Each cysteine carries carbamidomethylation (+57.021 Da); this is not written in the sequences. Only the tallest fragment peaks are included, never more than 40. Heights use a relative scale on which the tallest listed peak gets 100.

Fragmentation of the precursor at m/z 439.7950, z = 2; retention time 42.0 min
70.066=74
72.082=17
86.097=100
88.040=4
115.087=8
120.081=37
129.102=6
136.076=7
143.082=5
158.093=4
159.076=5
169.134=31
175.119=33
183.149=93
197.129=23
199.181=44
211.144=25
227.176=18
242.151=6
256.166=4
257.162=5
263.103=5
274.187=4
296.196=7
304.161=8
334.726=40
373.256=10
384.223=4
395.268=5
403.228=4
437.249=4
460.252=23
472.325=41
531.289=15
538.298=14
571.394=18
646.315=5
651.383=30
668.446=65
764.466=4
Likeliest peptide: PLPVVVVR, confident
Modified residues: none
Formula: C42H75N11O9
Mass error: +0.6 ppm
Bond coverage: 6 of 7
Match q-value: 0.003
Taxon: Frankia alni
Residues whose order the peaks leave open: P1-L2
Peak assignments:
m/z 175.119: y(1)
m/z 274.187: y(2)
m/z 373.256: y(3)
m/z 472.325: y(4)
m/z 571.394: y(5)
m/z 668.446: y(6)
m/z 334.726: y(6) 2+
m/z 211.144: b(2)
m/z 158.093: y(1)-NH3
m/z 257.162: y(2)-NH3
m/z 183.149: a(2)
m/z 169.134: int(PV-CO)
m/z 197.129: int(PV)
m/z 296.196: int(PVV)
m/z 395.268: int(PVVV)
m/z 70.066: Imm-P
m/z 72.082: Imm-V
m/z 86.097: Imm-L/I

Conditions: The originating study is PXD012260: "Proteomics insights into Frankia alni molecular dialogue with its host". Material from Frankia alni ACN14a was analysed. Conditions of this sample: strain: ACN14a. The digesting enzyme was trypsin. Mass spectrometer used: Q Exactive.